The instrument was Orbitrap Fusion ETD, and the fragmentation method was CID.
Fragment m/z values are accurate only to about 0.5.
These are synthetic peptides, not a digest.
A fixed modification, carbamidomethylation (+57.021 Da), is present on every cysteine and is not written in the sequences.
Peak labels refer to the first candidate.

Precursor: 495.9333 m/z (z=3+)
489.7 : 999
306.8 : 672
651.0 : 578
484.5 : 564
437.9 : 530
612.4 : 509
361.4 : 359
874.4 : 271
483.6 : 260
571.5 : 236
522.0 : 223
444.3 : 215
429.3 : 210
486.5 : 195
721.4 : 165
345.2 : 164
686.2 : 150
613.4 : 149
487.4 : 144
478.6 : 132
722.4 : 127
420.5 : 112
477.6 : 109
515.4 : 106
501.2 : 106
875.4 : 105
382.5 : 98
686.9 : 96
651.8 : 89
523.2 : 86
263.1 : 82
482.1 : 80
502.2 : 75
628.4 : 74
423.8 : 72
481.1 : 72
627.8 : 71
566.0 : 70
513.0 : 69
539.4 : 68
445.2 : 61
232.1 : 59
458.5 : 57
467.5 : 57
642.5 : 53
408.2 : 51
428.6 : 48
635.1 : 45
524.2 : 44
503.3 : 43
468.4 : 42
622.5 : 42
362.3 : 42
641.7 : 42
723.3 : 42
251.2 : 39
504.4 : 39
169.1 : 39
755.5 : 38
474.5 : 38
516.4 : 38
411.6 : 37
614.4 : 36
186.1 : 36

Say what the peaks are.
* 232.1 = y2 +GR
* 345.2 = y3 +I
* 444.3 = y4 +V
* 515.4 = y5 +A
* 612.4 = y6 +P
* 306.8 = y6²⁺
* 566.0 = y10²⁺
* 622.5 = y11²⁺ +I
* 651.0 = y12²⁺ +G
* 186.1 = b2 +GQ
* 874.4 = b8
* 437.9 = b8²⁺
* 486.5 = b9²⁺ +P
* 522.0 = b10²⁺ +A
* 571.5 = b11²⁺ +V
* 627.8 = b12²⁺ +I
* 169.1 = b2-NH3
* 445.2 = y4 M+1
* 516.4 = y5 M+1
* 613.4 = y6 M+1
* 875.4 = b8 M+1

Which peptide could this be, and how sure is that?
GQGIM(+15.99)NKEPAVIGR, probability 99%

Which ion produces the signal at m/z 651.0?
What appears at m/z 651.0 is y12²⁺, namely the last 12 residues (GIMNKEPAVIGR), charge 2+.

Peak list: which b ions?
b2, b8, b9, b10, b11 and b12.

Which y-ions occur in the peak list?
y2, y3, y4, y5, y6, y10, y11 and y12.